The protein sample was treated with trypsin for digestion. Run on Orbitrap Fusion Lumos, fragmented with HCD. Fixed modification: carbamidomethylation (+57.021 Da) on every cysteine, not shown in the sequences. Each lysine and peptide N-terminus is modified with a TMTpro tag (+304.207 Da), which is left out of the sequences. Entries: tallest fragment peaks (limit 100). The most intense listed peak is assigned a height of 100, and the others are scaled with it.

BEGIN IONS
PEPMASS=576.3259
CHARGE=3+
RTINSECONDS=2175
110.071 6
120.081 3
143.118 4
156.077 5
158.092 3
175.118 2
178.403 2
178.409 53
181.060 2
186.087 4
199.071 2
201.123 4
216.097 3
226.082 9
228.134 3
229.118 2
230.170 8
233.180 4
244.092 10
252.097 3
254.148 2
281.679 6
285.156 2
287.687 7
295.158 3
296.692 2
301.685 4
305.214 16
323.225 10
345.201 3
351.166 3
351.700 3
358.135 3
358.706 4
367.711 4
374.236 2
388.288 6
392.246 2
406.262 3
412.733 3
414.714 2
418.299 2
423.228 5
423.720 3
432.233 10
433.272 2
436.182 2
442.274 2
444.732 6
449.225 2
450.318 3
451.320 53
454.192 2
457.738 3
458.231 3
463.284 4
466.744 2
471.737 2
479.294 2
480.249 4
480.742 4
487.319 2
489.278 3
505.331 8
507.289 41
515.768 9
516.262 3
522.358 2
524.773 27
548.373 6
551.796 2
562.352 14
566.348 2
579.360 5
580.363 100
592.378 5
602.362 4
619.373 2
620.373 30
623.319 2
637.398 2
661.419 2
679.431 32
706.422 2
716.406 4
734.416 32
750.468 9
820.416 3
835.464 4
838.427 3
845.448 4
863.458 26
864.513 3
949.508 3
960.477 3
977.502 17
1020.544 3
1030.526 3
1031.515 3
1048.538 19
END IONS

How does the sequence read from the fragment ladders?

Charge 3+ and m/z 576.3259 put the neutral mass of the precursor at 1725.956 Da.

From a start of water plus a proton (19.018), the y ions read from the C-terminal end:
y1 451.320: +432.302 = K(+304.21)
y2 580.363: +129.043 = E
y3 679.431: +99.068 = V
y4 750.468: +71.037 = A
y5 864.513: +114.045 = N
MH+ exceeds the last y ion by 862.45, corresponding to a gap, left open

The b ions, taken from the N-terminus, build up from a proton (1.007):
b ion 507.289: +506.282 = a gap, perhaps A + M, or D + S, after taking off the terminal +304.21
b ion 620.373: +113.084 = L/I
b ion 734.416: +114.043 = N
b ion 863.458: +129.042 = E
b ion 977.502: +114.044 = N
b ion 1048.538: +71.036 = A
From the last b ion up to MH+ less water: 660.41 = a gap, left open

Result: <506.282>LNENAVEK, incomplete where a mass is shown. Leu and Ile weigh the same, so both are written L.

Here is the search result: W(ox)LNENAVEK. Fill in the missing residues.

(tmtpro)-W(ox) accounts for the 506.282 gap (calc. 506.281).
Its calculated mass is 1725.955 Da, and the precursor gives 1725.956.

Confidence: 0.90
What each peak is: 158.092 int NA-CO, 186.087 int NA, 201.123 int VE-CO, 216.097 int NE-CO, 226.082 int NE-H2O, 228.134 int LN, 229.118 int VE, 244.092 int NE, 281.679 y2-H2O++, 285.156 int NAV, 305.214 intact tag, 358.135 int NEN, 451.320 y1+, 479.294 a1+, 507.289 b1+, 562.352 y2-H2O+, 580.363 y2+, 592.378 a2+, 602.362 b2-H2O+, 620.373 b2+, 661.419 y3-H2O+, 679.431 y3+, 706.422 a3+, 716.406 b3-H2O+, 734.416 b3+, 750.468 y4+, 835.464 a4+, 845.448 b4-H2O+, 863.458 b4+, 864.513 y5+, 949.508 a5+, 960.477 b5-NH3+, 977.502 b5+, 1020.544 a6+, 1030.526 b6-H2O+, 1031.515 b6-NH3+, 1048.538 b6+